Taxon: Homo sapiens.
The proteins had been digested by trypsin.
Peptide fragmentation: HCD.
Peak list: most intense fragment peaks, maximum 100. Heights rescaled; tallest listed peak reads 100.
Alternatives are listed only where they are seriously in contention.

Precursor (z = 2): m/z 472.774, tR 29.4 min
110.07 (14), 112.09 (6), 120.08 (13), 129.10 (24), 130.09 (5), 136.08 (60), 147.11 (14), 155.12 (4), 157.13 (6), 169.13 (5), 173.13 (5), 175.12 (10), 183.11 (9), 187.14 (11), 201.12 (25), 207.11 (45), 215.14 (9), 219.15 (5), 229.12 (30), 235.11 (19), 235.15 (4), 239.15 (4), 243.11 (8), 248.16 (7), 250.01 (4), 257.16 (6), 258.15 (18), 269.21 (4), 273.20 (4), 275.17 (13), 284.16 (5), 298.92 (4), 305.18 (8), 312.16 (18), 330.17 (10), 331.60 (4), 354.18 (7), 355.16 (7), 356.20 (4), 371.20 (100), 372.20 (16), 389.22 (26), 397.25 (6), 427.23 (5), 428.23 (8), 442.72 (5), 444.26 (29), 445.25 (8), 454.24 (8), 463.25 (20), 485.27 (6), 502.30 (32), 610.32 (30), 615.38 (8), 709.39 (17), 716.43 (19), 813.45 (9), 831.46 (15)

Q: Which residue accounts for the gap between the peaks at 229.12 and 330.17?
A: With a residue mass of 101.05, threonine (T) matches the gap of 101.05.

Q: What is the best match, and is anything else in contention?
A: IDTIINQK
P(correct): 0.99

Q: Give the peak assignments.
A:
- 371.20: y3-H2O
- 502.30: y4
- 229.12: b2
- 389.22: y3
- 201.12: a2
- 129.10: y1-H2O
- 716.43: y6
- 258.15: y2-NH3
- 312.16: b3-H2O
- 831.46: y7
- 147.11: y1
- 275.17: y2
- 330.17: b3
- 813.45: y7-H2O
- 615.38: y5
- 485.27: y4-NH3
- 257.16: y2-H2O
- 130.09: y1-NH3

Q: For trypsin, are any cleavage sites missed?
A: Count: 0.

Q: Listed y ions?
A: y1, y2, y3, y4, y5, y6 and y7.

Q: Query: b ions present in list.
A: b2 and b3.

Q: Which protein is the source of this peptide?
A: ATP synthase F(1) complex subunit alpha, mitochondrial (ATP5F1A, P25705), residues 223 to 230.